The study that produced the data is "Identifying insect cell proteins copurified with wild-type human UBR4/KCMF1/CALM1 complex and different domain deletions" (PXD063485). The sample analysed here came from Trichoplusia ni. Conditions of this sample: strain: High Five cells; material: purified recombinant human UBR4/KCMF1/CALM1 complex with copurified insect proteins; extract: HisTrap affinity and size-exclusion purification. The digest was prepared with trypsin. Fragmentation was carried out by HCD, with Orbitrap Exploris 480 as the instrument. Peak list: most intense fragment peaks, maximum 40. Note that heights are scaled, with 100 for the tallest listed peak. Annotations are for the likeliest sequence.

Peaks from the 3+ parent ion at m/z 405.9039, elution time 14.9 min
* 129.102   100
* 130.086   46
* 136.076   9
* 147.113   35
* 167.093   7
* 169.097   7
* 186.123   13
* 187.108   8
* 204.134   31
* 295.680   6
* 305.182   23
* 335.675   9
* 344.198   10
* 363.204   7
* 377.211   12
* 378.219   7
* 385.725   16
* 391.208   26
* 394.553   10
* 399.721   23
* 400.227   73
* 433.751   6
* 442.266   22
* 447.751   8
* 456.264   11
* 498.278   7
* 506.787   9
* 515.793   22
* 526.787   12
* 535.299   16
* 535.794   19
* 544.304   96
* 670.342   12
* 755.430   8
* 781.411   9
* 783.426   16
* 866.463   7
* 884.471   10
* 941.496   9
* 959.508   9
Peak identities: {"y1": 147.113, "y2": 204.134, "y3": 305.182, "y8(2+)": 515.793, "y8(3+)": 344.198, "y9(2+)": 544.304, "y9(3+)": 363.204, "b2": 186.123, "b6(2+)": 399.721, "b7(2+)": 456.264, "b8(2+)": 506.787, "b9(2+)": 535.299, "y1-H2O": 129.102, "y1-NH3": 130.086, "y2-NH3": 187.108, "y9-NH3(2+)": 535.794, "b2-NH3": 169.097, "b6-NH3": 781.411, "b6-NH3(2+)": 391.208, "b7-NH3(2+)": 447.751, "b8-NH3(2+)": 498.278, "b9-NH3(2+)": 526.787, "p-NH3(3+)": 400.227, "imm(Y)": 136.076}
Proposed sequence: KGH[Carbamidomethyl]RVYITGK
Reliability: toss-up, 45%
Lower-ranked matches: [Carbamidomethyl]-KGHRVYITGK - long shot, 20%
Same sequence; the site is what is uncertain.